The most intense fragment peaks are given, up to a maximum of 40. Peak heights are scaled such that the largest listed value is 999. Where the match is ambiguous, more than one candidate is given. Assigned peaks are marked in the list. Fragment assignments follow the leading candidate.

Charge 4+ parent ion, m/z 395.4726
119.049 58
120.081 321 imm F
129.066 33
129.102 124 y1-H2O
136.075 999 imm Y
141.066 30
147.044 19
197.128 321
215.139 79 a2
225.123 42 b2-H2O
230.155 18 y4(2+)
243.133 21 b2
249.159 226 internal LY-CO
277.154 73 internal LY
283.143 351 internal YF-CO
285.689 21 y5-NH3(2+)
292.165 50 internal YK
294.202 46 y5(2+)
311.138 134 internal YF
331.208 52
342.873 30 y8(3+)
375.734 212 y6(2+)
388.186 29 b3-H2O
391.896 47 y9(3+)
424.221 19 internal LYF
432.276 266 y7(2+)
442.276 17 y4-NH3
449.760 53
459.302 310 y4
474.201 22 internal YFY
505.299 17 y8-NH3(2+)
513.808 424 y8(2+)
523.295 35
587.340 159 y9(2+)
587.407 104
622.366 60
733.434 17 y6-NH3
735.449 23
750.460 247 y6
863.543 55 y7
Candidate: ELYFYIYKGVRK
Match probability: 0.99
Competing matches: none in contention
Modifications: none
Formula: C78H115N17O18
Monoisotopic mass: 1577.8606 Da
Protein: WD repeat-containing protein 20 (WDR20, Q8TBZ3)
Location: 72-83
Organism: Homo sapiens
Order not shown by the fragments: E1-L2, G9-K12

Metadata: organism=Homo sapiens. The protease used was trypsin. The experiment used HCD for fragmentation.